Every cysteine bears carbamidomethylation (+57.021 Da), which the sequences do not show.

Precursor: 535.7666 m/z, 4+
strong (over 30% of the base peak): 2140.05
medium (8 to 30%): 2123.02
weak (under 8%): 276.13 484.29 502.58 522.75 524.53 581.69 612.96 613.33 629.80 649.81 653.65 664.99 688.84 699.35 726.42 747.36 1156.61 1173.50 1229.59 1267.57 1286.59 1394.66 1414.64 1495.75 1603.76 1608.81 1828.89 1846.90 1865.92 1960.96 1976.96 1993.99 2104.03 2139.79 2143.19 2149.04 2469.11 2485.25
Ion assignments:
* 484.29 = y4
* 613.33 = y5 +E
* 726.42 = y6 +L
* 664.99 = y15^3+
* 276.13 = b2 +FQ
* 747.36 = b5 +EK(hib)Q
* 1173.50 = b8 +EHC
* 1286.59 = b9 +I
* 1414.64 = b10 +Q
* 688.84 = y11-NH3^2+
* 1846.90 = y14-H2O
* 2140.05 = prec
Plausible peptides:
1) FQEK(hib)QEHCIQLESHLK [fairly confident, 85%]
2) other [doubtful, 15%]
Chemical formula: C93H146N26O30S
Calculated mass: 2139.0419 Da
Mass error: -2.1 ppm
Backbone bonds with an ion: 8 of 15
From protein: Early endosome antigen 1 (Eea1, Q8BL66)
Position in protein: 697-712
Species: Mus musculus
Observed mass: 2139.037 Da
Residues whose order the peaks leave open: E3-Q5, E6-C8, S13-K16

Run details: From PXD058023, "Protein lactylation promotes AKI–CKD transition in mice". The sample originates from Mus musculus. Sample conditions: material: kidney. Proteins were proteolysed with trypsin. Instrument for these spectra: timsTOF Pro. The software merged each recognised isotope cluster into one peak at charge 1.